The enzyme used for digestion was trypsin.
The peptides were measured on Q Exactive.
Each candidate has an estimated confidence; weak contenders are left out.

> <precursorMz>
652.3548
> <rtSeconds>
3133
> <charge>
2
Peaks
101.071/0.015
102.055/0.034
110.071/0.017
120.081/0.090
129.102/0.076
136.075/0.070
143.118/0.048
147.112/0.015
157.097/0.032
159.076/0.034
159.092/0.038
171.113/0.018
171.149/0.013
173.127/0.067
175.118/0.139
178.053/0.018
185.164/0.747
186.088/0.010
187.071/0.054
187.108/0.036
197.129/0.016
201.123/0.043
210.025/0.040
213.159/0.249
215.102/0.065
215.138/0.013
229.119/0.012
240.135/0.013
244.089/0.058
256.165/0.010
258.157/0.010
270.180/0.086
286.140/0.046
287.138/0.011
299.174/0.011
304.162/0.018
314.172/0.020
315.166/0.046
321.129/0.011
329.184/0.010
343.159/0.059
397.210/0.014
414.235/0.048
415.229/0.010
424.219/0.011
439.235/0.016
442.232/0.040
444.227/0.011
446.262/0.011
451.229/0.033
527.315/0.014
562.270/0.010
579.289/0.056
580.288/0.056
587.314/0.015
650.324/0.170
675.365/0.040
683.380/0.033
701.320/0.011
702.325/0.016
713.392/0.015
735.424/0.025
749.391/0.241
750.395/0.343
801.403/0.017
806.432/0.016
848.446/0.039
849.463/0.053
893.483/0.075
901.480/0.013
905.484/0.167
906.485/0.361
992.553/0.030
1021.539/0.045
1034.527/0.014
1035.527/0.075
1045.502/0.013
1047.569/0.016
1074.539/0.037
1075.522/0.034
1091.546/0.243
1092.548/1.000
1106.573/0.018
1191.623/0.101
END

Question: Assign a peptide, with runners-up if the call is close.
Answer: IVGEGVVAQFER (0.99)

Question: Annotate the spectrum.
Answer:
* 101.07 = Q immonium
* 102.06 = E immonium
* 120.08 = F immonium
* 175.12 = y_1
* 185.16 = a_2
* 213.16 = b_2
* 256.17 = GVV internal
* 270.18 = b_3
* 286.14 = VGE internal
* 304.16 = y_2
* 343.16 = VGEG internal
* 451.23 = y_3
* 579.29 = y_4
* 650.32 = y_5
* 749.39 = y_6
* 905.48 = y_8
* 1034.53 = y_9
* 1091.55 = y_10

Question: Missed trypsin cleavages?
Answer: No missed cleavages.

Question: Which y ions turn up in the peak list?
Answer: y1, y2, y3, y4, y5, y6, y8, y9 and y10.